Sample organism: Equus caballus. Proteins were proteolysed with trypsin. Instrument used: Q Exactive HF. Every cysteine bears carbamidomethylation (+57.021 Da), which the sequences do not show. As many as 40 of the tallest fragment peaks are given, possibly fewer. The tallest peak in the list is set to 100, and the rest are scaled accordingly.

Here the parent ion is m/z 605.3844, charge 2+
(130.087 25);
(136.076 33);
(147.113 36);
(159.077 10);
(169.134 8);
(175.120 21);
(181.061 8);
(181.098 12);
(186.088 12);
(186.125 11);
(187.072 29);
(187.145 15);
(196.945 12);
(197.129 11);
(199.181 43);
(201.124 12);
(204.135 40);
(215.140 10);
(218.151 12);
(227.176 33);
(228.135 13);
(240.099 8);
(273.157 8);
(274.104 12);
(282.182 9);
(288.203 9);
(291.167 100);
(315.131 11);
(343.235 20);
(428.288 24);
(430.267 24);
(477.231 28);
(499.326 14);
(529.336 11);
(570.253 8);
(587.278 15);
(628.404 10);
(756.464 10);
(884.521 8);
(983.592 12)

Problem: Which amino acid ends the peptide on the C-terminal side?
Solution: K (lysine).

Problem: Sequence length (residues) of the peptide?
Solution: It has 11 residues.

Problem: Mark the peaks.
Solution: 199.181 a2 | 147.113 y1 | 227.176 b2 | 130.087 y1-NH3 | 430.267 y4 | 343.235 y3 | 983.592 y9 | 529.336 y5 | 628.404 y6 | 756.464 y7 | 884.521 y8

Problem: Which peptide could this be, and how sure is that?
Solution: LLVQQVVSPVK (very strong, 99%)

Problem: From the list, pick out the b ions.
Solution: b2.